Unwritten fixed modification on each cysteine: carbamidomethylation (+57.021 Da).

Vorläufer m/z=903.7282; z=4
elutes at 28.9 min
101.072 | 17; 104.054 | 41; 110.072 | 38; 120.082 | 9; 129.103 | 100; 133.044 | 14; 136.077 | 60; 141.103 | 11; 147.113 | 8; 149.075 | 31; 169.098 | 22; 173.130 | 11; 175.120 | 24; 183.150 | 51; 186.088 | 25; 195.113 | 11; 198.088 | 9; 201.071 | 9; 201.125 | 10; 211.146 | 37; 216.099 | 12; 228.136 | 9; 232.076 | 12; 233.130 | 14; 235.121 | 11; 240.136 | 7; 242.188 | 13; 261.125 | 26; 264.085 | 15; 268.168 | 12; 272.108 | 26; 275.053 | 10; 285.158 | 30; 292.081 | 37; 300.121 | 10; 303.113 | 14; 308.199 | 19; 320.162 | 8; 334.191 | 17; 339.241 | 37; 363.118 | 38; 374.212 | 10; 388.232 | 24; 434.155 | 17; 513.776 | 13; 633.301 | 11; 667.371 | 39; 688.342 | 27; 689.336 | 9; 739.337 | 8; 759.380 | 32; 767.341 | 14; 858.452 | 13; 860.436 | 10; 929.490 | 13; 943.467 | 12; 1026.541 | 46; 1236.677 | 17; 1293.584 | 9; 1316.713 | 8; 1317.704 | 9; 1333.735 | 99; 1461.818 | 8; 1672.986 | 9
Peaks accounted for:
mz,ion
175.120,y1
388.232,y4
688.342,y7
759.380,y8
858.452,y9
929.490,y10
1026.541,y11
513.776,y11^2+
1236.677,y13
1333.735,y14
667.371,y14^2+
1461.818,y15
292.081,b2
363.118,b3
434.155,b4
767.341,b7
1293.584,b12
1316.713,y14-NH3
264.085,a2
141.103,AP-CO internal
169.098,AP internal
173.130,TV-CO internal
183.150,PI-CO internal
186.088,QG internal
195.113,PP internal
198.088,NT-H2O internal
201.125,TV internal
211.146,PI internal
216.099,NT internal
228.136,IN internal
232.076,CA internal
233.130,YP-CO internal
235.121,HP internal
240.136,AAP internal
242.188,IK internal
261.125,YP internal
268.168,APV internal
285.158,VQG internal
300.121,PSD internal
303.113,CAA internal
308.199,PPL internal
320.162,GVY internal
334.191,PVH internal
339.241,PIK internal
374.212,YPI internal
633.301,PVHPSD internal
101.072,imm. Q
104.054,imm. M
110.072,imm. H
133.044,imm. C(cam)
136.077,imm. Y
Leading candidate: MCAAPVHPSDINTVQGVYPIKPPLPAVAGNEGVGR
Certainty: fairly confident
Modified residues: only the fixed ones; Mass error: +12.4 ppm; Bonds covered: 15 of 34; Order not fixed by the main ion series: M1-C2, P5-H7, P8-N12, T13-I20, P23-L24, G29-E31, G32-G34

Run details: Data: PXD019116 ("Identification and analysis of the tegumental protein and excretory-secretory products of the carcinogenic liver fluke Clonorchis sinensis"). The study covers Rattus norvegicus and Clonorchis sinensis. Sample details: time: adult stage. Protease for the digest: trypsin. For these measurements the instrument was LTQ Orbitrap Elite.